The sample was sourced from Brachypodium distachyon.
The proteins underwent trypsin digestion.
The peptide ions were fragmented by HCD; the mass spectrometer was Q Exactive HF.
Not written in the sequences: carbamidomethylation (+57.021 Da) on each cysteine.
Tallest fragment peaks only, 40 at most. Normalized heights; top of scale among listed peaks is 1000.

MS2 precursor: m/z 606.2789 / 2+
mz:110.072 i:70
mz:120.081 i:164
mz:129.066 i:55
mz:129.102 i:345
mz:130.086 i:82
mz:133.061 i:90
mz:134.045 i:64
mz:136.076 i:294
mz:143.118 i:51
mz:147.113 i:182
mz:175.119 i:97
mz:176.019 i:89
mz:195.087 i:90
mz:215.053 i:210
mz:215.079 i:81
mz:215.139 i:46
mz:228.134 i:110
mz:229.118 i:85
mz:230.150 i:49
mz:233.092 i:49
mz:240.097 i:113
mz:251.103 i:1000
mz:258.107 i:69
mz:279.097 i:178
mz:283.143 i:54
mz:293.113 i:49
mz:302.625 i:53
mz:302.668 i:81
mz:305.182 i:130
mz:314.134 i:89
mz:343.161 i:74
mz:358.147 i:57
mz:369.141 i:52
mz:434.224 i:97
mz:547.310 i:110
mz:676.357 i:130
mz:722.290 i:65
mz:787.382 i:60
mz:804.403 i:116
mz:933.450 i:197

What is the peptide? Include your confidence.
- DYEQELESAK (very strong, 99%)

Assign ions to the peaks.
| m/z | ion |
|---|---|
| 129.102 | y1-H2O+ |
| 130.086 | y1-NH3+ |
| 136.076 | Y immonium |
| 147.113 | y1+ |
| 240.097 | int EQ-H2O |
| 251.103 | a2+ |
| 258.107 | int EQ |
| 279.097 | b2+ |
| 293.113 | int YE |
| 305.182 | y3+ |
| 434.224 | y4+ |
| 547.310 | y5+ |
| 676.357 | y6+ |
| 787.382 | y7-NH3+ |
| 804.403 | y7+ |
| 933.450 | y8+ |

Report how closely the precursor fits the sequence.
The calculated m/z equals 606.2750; accordingly, the error equals +6.5 ppm.

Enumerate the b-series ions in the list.
b2.

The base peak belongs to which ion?
The signal at m/z 251.103 corresponds to a2+, namely the first 2 residues (DY), charge 1+, minus CO.